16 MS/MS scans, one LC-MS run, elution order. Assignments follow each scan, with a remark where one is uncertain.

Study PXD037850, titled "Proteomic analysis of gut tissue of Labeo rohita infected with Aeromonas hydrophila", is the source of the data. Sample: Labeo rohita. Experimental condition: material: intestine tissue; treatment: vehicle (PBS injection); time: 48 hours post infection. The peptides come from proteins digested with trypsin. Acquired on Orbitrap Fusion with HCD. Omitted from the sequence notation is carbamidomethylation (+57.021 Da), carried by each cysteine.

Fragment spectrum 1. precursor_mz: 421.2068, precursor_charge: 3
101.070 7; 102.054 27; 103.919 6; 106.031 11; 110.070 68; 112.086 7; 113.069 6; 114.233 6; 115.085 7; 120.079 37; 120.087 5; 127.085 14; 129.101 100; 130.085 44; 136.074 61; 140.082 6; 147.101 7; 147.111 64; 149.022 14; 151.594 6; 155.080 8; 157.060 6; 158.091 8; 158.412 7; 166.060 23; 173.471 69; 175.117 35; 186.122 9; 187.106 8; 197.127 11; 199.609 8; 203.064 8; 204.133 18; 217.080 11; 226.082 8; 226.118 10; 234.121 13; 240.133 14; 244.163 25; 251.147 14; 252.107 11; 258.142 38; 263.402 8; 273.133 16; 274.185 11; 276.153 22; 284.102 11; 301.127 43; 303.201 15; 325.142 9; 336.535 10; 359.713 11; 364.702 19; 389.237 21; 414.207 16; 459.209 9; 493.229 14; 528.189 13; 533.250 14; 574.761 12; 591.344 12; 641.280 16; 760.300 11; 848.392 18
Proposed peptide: LYHNESEIEK (99%)
Molecular formula: C55H84N14O20
What each peak is:
  102.054 imm E
  110.070 imm H
  129.101 y1-H2O
  130.085 y1-NH3
  136.074 imm Y
  147.111 y1
  258.142 y2-H2O
  276.153 y2
  389.237 y3
  414.207 b3
  493.229 y8++
  574.761 y9++
  848.392 y7

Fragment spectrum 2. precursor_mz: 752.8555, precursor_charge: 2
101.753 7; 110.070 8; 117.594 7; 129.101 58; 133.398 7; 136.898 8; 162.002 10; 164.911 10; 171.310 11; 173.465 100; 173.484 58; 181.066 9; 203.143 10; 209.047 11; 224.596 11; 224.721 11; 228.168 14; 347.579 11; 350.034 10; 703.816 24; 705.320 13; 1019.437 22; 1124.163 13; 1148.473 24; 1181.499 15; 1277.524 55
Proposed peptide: VKEEEANEWQSR (90%)
Molecular formula: C63H97N19O24 | Protein: Ezrin (H4Q32_011304, A0ABQ8LWB2) | Organism: Labeo rohita
What each peak is:
  228.168 b2
  705.320 y5
  1019.437 y8
  1277.524 y10

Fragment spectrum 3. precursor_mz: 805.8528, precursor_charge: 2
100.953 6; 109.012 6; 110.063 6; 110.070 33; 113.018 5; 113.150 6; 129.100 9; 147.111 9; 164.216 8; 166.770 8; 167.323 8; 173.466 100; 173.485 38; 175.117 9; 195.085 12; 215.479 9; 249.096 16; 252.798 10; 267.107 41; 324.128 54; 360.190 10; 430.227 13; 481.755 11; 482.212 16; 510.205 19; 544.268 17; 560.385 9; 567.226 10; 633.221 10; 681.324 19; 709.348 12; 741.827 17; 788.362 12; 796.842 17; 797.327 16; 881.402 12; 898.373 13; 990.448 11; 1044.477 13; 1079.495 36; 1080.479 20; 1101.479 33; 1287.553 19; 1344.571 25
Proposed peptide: [Acetyl]-SHGWGYAEHNGPEK (99%)
Molecular formula: C71H95N21O23
What each peak is:
  110.070 imm H
  129.100 y1-H2O
  147.111 y1
  195.085 int(HG)
  249.096 b2-H2O
  267.107 b2
  324.128 b3
  430.227 y4
  482.212 a4
  510.205 b4
  544.268 y5
  567.226 b5
  681.324 y6
  796.842 parent-H2O++
  797.327 parent-NH3++
  881.402 y8
  1044.477 y9
  1101.479 y10
  1287.553 y11
  1344.571 y12

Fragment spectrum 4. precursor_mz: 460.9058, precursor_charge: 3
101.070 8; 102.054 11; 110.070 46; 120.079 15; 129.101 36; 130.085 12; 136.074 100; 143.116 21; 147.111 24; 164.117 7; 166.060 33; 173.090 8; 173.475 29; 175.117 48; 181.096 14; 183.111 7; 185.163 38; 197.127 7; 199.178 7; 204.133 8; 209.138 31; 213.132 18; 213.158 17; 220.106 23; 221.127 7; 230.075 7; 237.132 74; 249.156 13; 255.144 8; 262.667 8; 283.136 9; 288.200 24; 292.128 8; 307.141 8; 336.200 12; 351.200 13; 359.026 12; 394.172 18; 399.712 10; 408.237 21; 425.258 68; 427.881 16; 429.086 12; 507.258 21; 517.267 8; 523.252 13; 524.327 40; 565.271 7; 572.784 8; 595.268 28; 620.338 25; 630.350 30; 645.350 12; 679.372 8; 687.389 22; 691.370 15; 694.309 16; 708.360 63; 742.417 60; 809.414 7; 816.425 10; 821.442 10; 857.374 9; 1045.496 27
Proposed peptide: VHVGGDEYVHLR (99%)
Molecular formula: C61H93N19O18 | Protein: Cystatin-B (ROHU_014770, A0A498NRV1) | Organism: Labeo rohita
What each peak is:
  102.054 imm E
  110.070 imm H
  136.074 imm Y
  175.117 y1
  209.138 a2
  213.132 y3++
  230.075 int(GGD)
  237.132 b2
  262.667 y4++
  283.136 b6++
  288.200 y2
  336.200 b3
  399.712 y6-H2O++
  425.258 y3
  427.881 y11+++
  523.252 y9++
  524.327 y4
  565.271 b6
  572.784 y10++
  687.389 y5
  694.309 b7
  816.425 y6
  857.374 b8
  1045.496 y9

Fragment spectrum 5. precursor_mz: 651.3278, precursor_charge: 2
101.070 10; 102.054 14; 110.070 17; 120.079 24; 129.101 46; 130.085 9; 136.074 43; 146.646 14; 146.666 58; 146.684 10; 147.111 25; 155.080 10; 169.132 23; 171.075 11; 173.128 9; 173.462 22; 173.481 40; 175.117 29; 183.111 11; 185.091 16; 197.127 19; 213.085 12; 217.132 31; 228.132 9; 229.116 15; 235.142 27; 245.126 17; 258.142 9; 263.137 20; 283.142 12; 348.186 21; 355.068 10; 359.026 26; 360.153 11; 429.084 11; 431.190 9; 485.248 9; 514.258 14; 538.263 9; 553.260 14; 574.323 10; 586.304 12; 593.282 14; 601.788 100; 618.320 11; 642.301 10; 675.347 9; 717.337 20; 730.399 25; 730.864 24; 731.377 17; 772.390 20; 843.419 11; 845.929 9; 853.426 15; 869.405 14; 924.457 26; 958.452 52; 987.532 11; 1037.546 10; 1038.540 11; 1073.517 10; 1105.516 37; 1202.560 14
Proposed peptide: VPFDASSLHSNK (99%)
Molecular formula: C57H88N16O19
What each peak is:
  110.070 imm H
  120.079 imm F
  129.101 y1-H2O
  130.085 y1-NH3
  147.111 y1
  169.132 a2
  197.127 b2
  348.186 y3
  360.153 int(PFD)
  431.190 int(PFDA)
  485.248 y4
  553.260 y10++
  593.282 y11-NH3++
  601.788 y11++
  772.390 y7
  843.419 y8
  958.452 y9
  1105.516 y10
  1202.560 y11

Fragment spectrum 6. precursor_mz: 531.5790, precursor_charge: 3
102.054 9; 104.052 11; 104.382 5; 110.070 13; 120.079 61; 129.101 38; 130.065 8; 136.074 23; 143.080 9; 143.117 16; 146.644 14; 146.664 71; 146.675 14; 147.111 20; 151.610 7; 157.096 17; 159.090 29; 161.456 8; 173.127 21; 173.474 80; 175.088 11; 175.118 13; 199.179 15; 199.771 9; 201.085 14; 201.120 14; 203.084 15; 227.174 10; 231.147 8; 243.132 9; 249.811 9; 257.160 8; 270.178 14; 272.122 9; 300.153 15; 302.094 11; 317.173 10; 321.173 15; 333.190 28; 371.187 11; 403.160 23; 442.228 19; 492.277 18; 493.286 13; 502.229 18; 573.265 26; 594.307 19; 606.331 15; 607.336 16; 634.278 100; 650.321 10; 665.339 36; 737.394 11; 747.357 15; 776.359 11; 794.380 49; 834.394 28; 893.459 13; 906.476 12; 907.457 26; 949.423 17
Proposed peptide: MAAEVAADSLGDEWK (99%)
Molecular formula: C68H105N17O25S | Protein: Small ribosomal subunit protein eS6 (ROHU_019264, A0A498NBX9) | Organism: Labeo rohita
What each peak is:
  102.054 imm E
  104.052 imm M
  129.101 y1-H2O
  147.111 y1
  159.090 imm W
  175.088 a2
  203.084 b2
  272.122 int(AAE)
  300.153 int(AEV)
  302.094 int(GDE)
  333.190 y2
  371.187 int(AAEV)
  403.160 b4
  502.229 b5
  573.265 b6
  634.278 y5
  747.357 y6
  834.394 y7
  949.423 y8

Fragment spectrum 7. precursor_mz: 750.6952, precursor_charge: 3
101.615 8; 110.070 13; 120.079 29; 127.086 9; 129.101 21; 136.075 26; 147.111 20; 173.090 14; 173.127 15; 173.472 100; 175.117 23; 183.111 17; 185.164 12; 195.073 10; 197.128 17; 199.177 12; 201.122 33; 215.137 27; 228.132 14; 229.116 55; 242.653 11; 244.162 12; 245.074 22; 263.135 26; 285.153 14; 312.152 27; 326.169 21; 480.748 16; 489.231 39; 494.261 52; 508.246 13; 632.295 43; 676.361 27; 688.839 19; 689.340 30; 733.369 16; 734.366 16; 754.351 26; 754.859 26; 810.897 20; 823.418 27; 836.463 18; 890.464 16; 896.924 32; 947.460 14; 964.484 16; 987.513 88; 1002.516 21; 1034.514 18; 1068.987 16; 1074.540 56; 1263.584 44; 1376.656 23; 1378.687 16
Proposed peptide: LDETGNLMISESHFASETIR (99%)
Molecular formula: C95H152N26O35S
What each peak is:
  110.070 imm H
  120.079 imm F
  175.117 y1
  201.122 a2
  229.116 b2
  285.153 int(GNL)
  480.748 y8++
  632.295 y11++
  676.361 y6
  688.839 y12++
  689.340 y12++ isotope
  754.351 y13++
  754.859 y13++ isotope
  810.897 y14++
  823.418 y7
  1068.987 y19++
  1263.584 y11
  1376.656 y12

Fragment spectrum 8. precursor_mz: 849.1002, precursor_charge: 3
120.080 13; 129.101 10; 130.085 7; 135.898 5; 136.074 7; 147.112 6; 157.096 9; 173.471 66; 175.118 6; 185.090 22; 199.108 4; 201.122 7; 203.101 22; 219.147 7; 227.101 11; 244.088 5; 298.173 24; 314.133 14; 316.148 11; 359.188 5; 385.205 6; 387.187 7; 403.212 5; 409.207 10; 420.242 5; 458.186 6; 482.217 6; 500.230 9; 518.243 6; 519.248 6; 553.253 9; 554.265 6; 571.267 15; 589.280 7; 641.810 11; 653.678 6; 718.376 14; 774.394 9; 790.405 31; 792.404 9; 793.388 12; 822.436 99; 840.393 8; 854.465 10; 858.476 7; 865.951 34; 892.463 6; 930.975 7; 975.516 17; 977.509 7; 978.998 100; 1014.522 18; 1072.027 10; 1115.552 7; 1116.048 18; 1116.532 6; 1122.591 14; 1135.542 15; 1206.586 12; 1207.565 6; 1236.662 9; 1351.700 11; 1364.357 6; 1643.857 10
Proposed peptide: TTLSDAPESPPVDIFGKPCITTAK (99%)
Molecular formula: C112H181N27O38S | Protein: Collagen alpha-1(XII) chain (H4Q32_015172, A0ABQ8LPL7) | Organism: Labeo rohita
What each peak is:
  120.080 imm F
  129.101 y1-H2O
  130.085 y1-NH3
  147.112 y1
  185.090 b2-H2O
  199.108 int(PE-CO)
  201.122 y2-NH3
  203.101 b2
  227.101 int(PE)
  298.173 b3-H2O
  314.133 int(PES)
  316.148 int(LSD)
  385.205 b4-H2O
  387.187 y7-NH3++
  403.212 b4
  409.207 int(PPVD)
  420.242 y4
  500.230 b5-H2O
  518.243 b5
  571.267 b6-H2O
  589.280 b6
  790.405 y7
  822.436 y15++
  865.951 y16++
  975.516 y9
  978.998 y18++
  1014.522 y19++
  1072.027 y20++
  1115.552 y21++
  1116.048 y21++ isotope
  1122.591 y10
  1643.857 y15

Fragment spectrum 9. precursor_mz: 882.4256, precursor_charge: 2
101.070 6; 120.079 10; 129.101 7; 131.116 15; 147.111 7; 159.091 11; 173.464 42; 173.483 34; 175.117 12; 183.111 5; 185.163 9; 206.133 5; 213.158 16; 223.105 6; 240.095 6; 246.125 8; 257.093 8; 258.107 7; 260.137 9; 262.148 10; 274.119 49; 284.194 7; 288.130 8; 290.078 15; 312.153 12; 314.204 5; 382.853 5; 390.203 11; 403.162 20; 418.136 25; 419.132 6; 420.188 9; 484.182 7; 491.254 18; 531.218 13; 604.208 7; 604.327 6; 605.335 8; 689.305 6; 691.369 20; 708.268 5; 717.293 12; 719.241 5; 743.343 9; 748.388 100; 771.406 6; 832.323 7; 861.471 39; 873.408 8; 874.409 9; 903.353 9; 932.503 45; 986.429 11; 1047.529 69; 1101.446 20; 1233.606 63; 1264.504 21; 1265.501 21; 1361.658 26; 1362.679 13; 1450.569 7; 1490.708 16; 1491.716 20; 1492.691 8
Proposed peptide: ICEQWDALGSLTQSR (99%)
Molecular formula: C74H118N22O26S
What each peak is:
  101.070 imm Q
  159.091 imm W
  175.117 y1
  240.095 int(EQ-H2O)
  246.125 a2
  258.107 int(EQ)
  262.148 y2
  274.119 b2
  290.078 int(CE)
  390.203 y3
  403.162 b3
  418.136 int(CEQ)
  491.254 y4
  531.218 b4
  604.208 int(CEQW)
  604.327 y5
  689.305 a5
  691.369 y6
  717.293 b5
  748.388 y7
  832.323 b6
  861.471 y8
  873.408 parent-H2O++
  903.353 b7
  932.503 y9
  1047.529 y10
  1233.606 y11
  1361.658 y12
  1490.708 y13
  1491.716 y13 isotope
Likely interfering peptide: LVTWYDNEFGYSNR [z=2] - b2 213.158, b3 314.204, y6 743.343, y8 986.429, y9 1101.446, y10 1264.504

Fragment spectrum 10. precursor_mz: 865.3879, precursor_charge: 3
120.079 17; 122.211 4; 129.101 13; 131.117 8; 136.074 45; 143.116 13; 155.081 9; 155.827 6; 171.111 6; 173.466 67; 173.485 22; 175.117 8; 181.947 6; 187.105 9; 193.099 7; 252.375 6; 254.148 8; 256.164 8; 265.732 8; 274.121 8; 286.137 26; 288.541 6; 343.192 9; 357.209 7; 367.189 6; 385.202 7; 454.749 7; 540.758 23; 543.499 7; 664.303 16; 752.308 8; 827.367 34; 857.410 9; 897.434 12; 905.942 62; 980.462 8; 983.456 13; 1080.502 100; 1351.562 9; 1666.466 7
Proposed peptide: GVVSWGYGCAEQGYPGVYTEVCR (90%)
Molecular formula: C114H164N30O36S2 | Protein: trypsin (ROHU_037367, A0A498LY31) | Organism: Labeo rohita
What each peak is:
  129.101 a2
  136.074 imm Y
  155.081 int(PG)
  175.117 y1
  187.105 int(VS)
  254.148 int(PGV)
  256.164 b3
  343.192 b4
  540.758 y9++
  664.303 y5
  827.367 y6
  983.456 y8
  1080.502 y9
  1351.562 b13

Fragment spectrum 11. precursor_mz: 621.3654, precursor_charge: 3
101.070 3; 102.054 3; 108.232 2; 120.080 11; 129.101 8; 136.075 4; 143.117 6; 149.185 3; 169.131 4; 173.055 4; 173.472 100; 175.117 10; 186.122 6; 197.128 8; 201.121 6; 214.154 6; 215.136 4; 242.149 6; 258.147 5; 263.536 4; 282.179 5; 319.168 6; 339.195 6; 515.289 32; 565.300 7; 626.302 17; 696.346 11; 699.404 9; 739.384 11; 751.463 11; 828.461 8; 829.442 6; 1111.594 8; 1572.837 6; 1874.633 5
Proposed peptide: VGVTPALLPSVEALPVGSR (90%)
Molecular formula: C84H144N22O25
What each peak is:
  102.054 imm E
  129.101 a2
  175.117 y1
  258.147 y5++
  282.179 int(PAL)
  319.168 y3
  339.195 b4-H2O
  515.289 y5
  699.404 y7
  751.463 b8
  1111.594 y11

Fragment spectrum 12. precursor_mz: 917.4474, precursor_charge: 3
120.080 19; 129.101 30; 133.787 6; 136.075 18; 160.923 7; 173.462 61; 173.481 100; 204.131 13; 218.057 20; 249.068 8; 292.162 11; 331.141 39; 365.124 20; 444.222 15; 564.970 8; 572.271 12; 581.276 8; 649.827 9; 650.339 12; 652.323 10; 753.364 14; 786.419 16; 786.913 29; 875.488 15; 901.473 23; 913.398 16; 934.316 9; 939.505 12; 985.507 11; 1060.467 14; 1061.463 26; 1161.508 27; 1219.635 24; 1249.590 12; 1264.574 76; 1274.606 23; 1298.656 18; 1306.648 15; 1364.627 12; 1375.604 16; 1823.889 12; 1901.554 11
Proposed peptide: YKPETSEITAENIITFCTAFTEGK (90%)
Molecular formula: C122H188N28O42S
What each peak is:
  120.080 imm F
  129.101 y1-H2O
  136.075 imm Y
  204.131 y2
  292.162 b2
  581.276 y5
  652.323 y6
  753.364 y7
  913.398 y8
  1060.467 y9
  1161.508 y10
  1249.590 b11
  1274.606 y11

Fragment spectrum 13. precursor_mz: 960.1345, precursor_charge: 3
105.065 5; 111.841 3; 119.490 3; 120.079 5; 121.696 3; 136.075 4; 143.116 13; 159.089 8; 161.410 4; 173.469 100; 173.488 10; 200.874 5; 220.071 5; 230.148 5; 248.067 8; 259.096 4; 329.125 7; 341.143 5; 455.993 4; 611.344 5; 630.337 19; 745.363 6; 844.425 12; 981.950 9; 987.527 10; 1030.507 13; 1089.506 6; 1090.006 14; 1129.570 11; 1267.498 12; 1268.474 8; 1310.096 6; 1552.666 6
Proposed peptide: SCPDQYASLKEEELVVWVDPLDGTK (90%)
Molecular formula: C127H196N30O44S | Protein: 3'(2'),5'-bisphosphate nucleotidase 1 (H4Q32_014517, A0ABQ8LM84) | Organism: Labeo rohita
What each peak is:
  136.075 imm Y
  159.089 imm W
  220.071 a2
  230.148 y2-H2O
  248.067 b2
  341.143 int(PDQ)
  630.337 y6
  745.363 y7
  844.425 y8
  1030.507 y9
  1129.570 y10

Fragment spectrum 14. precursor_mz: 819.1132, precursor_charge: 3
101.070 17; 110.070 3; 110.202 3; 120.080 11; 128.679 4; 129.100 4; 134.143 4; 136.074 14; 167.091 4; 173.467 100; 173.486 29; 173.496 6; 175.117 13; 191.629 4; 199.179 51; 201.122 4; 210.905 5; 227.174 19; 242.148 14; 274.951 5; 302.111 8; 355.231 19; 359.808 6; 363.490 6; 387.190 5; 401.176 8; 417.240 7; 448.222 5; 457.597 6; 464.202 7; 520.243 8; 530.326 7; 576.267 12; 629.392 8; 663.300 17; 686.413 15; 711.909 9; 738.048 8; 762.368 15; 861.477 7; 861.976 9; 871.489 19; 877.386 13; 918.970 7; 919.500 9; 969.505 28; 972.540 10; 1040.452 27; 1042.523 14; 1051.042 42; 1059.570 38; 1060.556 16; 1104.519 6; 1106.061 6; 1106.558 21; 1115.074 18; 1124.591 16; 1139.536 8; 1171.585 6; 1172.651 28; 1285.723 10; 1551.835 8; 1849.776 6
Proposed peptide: LLQYTDAVEHLLSTGQGVILER (99%)
Molecular formula: C109H179N29O35 | Protein: NADH dehydrogenase [ubiquinone] 1 alpha subcomplex subunit 10, mitochondrial (ROHU_018813, A0A498NBA5) | Organism: Labeo rohita
What each peak is:
  101.070 imm Q
  110.070 imm H
  136.074 imm Y
  175.117 y1
  199.179 a2
  201.122 int(LS)
  227.174 b2
  242.148 int(LQ)
  355.231 b3
  417.240 y3
  530.326 y4
  629.392 y5
  686.413 y6
  711.909 y13++
  861.477 y16++
  861.976 y16++ isotope
  871.489 y8
  969.505 y18++
  972.540 y9
  1042.523 y19-NH3++
  1051.042 y19++
  1059.570 y10
  1106.061 y20-H2O++
  1106.558 y20-NH3++
  1115.074 y20++
  1172.651 y11
  1285.723 y12
  1551.835 y14
Likely interfering peptide: VASTENGIIFGNIVYDVSGAASDR [z=3] - y6 576.267, y7 663.300, y8 762.368, y10 1040.452

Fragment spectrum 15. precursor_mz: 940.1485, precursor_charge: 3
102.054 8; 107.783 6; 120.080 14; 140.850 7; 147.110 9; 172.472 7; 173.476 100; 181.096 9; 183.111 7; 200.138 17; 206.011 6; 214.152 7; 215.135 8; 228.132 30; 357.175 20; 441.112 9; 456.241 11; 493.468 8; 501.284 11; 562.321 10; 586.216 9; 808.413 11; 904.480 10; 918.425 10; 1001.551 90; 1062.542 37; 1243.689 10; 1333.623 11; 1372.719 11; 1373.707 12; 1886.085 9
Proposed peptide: NLEVLNM[Oxidation]FNNQIEELPTQISSLQK (90%)
Molecular formula: C122H200N32O42S | Protein: Ras suppressor protein 1 (ROHU_019682, A0A498N579) | Organism: Labeo rohita
What each peak is:
  102.054 imm E
  120.080 imm F
  147.110 y1
  200.138 a2
  228.132 b2
  357.175 b3
  456.241 b4
  501.284 y9++
  562.321 y5
  1001.551 y9
  1243.689 y11
  1333.623 b11
  1372.719 y12

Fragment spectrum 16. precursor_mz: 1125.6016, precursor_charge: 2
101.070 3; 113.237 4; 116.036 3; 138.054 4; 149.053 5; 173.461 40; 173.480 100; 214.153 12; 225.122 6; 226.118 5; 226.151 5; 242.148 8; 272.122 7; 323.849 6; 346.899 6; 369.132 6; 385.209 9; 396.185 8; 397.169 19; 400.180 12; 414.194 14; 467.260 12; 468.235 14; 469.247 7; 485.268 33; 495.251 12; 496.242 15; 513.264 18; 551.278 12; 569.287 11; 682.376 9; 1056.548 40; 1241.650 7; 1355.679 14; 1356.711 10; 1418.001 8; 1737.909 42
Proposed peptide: QLDGVPATIDALPEVVEAVEGK (60%)
What each peak is:
  101.070 a1
  214.153 a2
  225.122 b2-NH3
  242.148 b2
  272.122 int(DGV)
  396.185 b4-H2O
  397.169 b4-NH3
  414.194 b4
  485.268 y5-H2O
  495.251 b5-H2O
  513.264 b5
  569.287 int(PATIDA)
  1056.548 y10
  1737.909 y17